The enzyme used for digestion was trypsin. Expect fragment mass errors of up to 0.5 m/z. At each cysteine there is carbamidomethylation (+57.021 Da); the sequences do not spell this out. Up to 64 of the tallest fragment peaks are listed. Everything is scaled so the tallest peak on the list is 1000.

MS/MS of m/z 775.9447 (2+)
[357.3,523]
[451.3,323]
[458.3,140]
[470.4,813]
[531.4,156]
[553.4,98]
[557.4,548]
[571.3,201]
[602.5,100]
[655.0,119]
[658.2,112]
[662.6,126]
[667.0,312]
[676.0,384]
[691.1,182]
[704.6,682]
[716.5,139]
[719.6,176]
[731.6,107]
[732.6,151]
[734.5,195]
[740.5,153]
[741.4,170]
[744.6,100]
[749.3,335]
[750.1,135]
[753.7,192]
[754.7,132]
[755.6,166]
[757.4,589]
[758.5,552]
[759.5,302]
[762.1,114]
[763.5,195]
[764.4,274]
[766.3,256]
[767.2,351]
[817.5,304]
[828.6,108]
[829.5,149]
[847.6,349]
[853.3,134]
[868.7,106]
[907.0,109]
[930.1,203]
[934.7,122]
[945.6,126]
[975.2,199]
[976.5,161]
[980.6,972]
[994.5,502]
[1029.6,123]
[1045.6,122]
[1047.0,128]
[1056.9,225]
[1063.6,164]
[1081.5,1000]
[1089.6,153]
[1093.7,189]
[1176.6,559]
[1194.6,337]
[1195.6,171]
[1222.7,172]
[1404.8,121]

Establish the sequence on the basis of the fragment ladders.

For the precursor at m/z 775.9447 in charge state 2+, the neutral mass is 1549.875 Da.

From the C-terminus, the y series, with water plus one proton (19.018) as its origin:
y? 357.3: +338.3 = a gap (residues unknown)
y? 470.4: +113.1 = L/I
y? 557.4: +87.0 = S
y? 704.6: +147.2 = F
y? 817.5: +112.9 = L/I
y? 980.6: +163.1 = Y
y? 1093.7: +113.1 = L/I
y? 1222.7: +129.0 = E
The gap from the last y ion to the whole peptide (MH+) is 328.2, which corresponds to a gap (residues unknown)

b-ion series, N-terminus onward, starting at 1.007 (a proton):
b? 458.3: +457.3 = a gap (residues unknown)
b? 571.3: +113.0 = L/I
b? 734.5: +163.2 = Y
b? 847.6: +113.1 = L/I
b? 994.5: +146.9 = F
b? 1081.5: +87.0 = S
b? 1194.6: +113.1 = L/I
b? 1404.8: +210.2 = a gap that fits L/I + P (order open)
From the final b ion to the full peptide (MH+, water subtracted): 128.1 = K/Q

So far the sequence reads <gap 328.2>ELYLFSL<gap 210.2>(K/Q), with masses in place of the unread parts. I and L are not distinguished.

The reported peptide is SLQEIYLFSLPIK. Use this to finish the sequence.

SLQ weighs 328.175, for the gap of 328.2.
PI weighs 210.137, for the gap of 210.2.
Total: 1549.876 Da calculated, 1549.875 Da from the precursor.

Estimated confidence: confident
Fragment annotation:
y3+: 357.3
b4+: 458.3
y4+: 470.4
b5-H2O+: 553.4
y5+: 557.4
b5+: 571.3
y11++: 676.0
y6+: 704.6
b6-H2O+: 716.5
y12++: 732.6
b6+: 734.5
p-H2O++: 767.2
y7+: 817.5
b7-H2O+: 829.5
b7+: 847.6
b8-H2O+: 976.5
y8+: 980.6
b8+: 994.5
b9-H2O+: 1063.6
b9+: 1081.5
y9+: 1093.7
b10+: 1194.6
b10+ iso1: 1195.6
y10+: 1222.7
b12+: 1404.8